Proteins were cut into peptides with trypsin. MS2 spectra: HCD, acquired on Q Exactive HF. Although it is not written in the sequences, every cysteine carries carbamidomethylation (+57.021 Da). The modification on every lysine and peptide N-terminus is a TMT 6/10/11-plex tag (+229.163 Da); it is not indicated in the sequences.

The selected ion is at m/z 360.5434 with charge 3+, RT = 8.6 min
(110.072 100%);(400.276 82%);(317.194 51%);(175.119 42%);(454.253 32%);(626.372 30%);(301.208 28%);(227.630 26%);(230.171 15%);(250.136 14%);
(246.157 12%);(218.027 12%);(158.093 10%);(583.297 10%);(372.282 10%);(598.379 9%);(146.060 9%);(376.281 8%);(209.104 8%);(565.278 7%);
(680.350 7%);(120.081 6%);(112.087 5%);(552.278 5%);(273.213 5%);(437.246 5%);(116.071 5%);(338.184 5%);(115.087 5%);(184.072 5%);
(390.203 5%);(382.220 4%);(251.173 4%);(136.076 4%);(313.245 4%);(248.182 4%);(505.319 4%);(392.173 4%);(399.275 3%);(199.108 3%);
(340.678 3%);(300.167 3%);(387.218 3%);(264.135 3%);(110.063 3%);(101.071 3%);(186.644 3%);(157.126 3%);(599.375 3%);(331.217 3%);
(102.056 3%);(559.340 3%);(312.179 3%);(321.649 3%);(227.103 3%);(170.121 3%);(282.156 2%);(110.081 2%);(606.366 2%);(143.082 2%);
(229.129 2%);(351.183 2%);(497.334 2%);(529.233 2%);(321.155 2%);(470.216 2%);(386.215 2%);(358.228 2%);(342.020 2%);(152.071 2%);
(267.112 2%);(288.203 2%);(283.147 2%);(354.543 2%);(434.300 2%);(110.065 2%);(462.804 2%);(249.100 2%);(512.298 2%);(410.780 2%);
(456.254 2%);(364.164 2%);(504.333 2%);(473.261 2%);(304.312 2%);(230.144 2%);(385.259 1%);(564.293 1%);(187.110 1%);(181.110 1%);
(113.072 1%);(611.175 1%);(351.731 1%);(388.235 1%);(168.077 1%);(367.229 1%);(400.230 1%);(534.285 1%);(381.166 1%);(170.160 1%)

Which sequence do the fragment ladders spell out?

The precursor sits at m/z 360.5434 with charge 3+, so the neutral mass is 1078.608 Da.

Series: y; read from: C-terminus; start: water plus a proton (19.018):
y1 175.119: +156.101 = R
y2 246.157: +71.038 = A
y3 317.194: +71.037 = A
y4 454.253: +137.059 = H
y5 583.297: +129.044 = E
y6 680.350: +97.053 = P
Beyond the last y ion, up to the whole peptide (MH+): 399.27 = possibly A + V, or G + L/I, after taking off the terminal +229.16

The b-ion series, read from the N-terminus, with a start of 1.007 (one proton):
b1 301.208: +300.201 = A with the terminal +229.16
b2 400.276: +99.068 = V
b3 497.334: +97.058 = P
b4 626.372: +129.038 = E

The peptide AVPEHAAR is the match, with a theoretical mass of 1078.609 Da.

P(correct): 99%
Fragment annotation: 110.072 is Imm-H, 400.276 is b2, 317.194 is y3, 175.119 is y1, 454.253 is y4, 626.372 is b4, 301.208 is b1, 227.630 is y4^2+, 230.171 is intact tag, 246.157 is y2, 158.093 is y1-17, 583.297 is y5, 372.282 is a2, 598.379 is a4, 209.104 is int. HA, 680.350 is y6, 112.087 is Imm-R-17, 273.213 is a1, 115.087 is int. AA-28, 382.220 is b5^2+, 199.108 is int. PE-28, 340.678 is y6^2+, 300.167 is y3-17, 102.056 is Imm-E, 227.103 is int. PE, 143.082 is int. AA, 229.129 is y2-17, 497.334 is b3, 267.112 is int. EH, 283.147 is y5-18^2+, 354.543 is precursor-18^3+, 249.100 is int. EH-18, 364.164 is int. PEH, 181.110 is int. HA-28